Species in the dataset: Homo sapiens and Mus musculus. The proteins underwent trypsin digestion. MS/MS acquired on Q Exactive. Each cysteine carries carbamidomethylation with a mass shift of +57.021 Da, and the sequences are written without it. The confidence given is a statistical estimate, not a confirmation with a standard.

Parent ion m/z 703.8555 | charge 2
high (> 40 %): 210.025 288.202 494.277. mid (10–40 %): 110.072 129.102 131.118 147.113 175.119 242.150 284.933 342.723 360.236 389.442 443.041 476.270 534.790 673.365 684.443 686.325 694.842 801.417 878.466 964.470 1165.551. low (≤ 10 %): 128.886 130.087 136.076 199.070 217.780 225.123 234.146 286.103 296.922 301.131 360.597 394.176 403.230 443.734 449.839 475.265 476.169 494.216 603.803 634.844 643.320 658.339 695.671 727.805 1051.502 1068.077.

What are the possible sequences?
LQNSYQPTN[Deamidated]KGR
Estimated confidence: 98%

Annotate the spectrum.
{"Y immonium": 136.076, "y1": 175.119, "b2-NH3": 225.123, "b2": 242.150, "y3": 360.236, "y4": 475.265, "y6": 673.365, "parent-H2O++": 694.842, "y7": 801.417, "y8": 964.470, "y9": 1051.502, "y10": 1165.551}

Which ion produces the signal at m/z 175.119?
m/z 175.119 corresponds to y1, i.e. the last residue (R), charge 1+.

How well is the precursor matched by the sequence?
Using the theoretical m/z of 703.8548, one obtains an error of +1.0 ppm.

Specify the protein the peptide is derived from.
Probable ATP-dependent RNA helicase DDX46 (DDX46, Q7L014, Homo sapiens), residues 1016 to 1027 (other genes whose proteins hold it: 1).

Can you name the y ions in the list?
y1, y3, y4, y6, y7, y8, y9 and y10.